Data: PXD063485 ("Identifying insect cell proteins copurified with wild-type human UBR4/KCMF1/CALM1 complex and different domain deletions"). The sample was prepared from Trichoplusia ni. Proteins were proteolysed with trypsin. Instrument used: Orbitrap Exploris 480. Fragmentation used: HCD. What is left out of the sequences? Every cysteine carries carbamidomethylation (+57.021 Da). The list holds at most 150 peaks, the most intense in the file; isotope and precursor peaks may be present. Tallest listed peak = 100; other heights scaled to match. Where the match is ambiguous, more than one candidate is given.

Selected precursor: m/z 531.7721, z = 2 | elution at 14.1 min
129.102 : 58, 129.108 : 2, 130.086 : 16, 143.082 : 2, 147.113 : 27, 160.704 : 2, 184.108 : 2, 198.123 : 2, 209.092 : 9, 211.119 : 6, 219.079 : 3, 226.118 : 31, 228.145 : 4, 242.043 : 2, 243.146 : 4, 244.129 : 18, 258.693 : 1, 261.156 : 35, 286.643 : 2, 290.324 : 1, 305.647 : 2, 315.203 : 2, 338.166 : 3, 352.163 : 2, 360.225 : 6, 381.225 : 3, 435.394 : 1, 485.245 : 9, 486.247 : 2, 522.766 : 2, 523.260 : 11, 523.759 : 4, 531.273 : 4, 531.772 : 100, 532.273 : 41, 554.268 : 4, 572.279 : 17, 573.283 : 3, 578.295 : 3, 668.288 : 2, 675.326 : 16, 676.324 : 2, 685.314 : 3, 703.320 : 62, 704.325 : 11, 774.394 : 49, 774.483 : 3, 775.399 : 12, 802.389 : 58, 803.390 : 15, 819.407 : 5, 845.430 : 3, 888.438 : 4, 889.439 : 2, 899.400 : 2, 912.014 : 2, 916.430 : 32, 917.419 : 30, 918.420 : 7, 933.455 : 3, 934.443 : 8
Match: ARQESMVNK [very high, 99%]
PTMs: none
Theoretical neutral mass: 1061.5288 Da
Mass error: +0.8 ppm
Explained intensity: 83%
Bonds covered: 6 of 8
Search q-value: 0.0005
Source protein: E3 SUMO-protein ligase RanBP2-like (LOC113492734, A0A7E5VD10)
Residues: 1376-1384
Organism: Trichoplusia ni
Observed mass: 1061.530 Da
Order taken from the database: A1-R2, Q3-E4
Marked peaks: 129.102 is y1-H2O, 130.086 is y1-NH3, 147.113 is y1, 211.119 is b2-NH3, 219.079 is int. SM, 228.145 is b2, 243.146 is y2-H2O, 244.129 is y2-NH3, 261.156 is y2, 286.643 is b5++, 352.163 is b6++, 360.225 is y3, 485.245 is b4, 486.247 is b4 M+1, 522.766 is precursor-H2O++, 523.260 is precursor-NH3++, 523.759 is precursor-NH3++ M+1, 531.772 is precursor++, 532.273 is precursor++ M+1, 554.268 is b5-H2O, 572.279 is b5, 573.283 is b5 M+1, 578.295 is y5, 675.326 is a6, 676.324 is a6 M+1, 685.314 is b6-H2O, 703.320 is b6, 704.325 is b6 M+1, 774.394 is a7, 775.399 is a7 M+1, 802.389 is b7, 803.390 is b7 M+1, 888.438 is a8, 889.439 is a8 M+1, 899.400 is b8-NH3, 916.430 is b8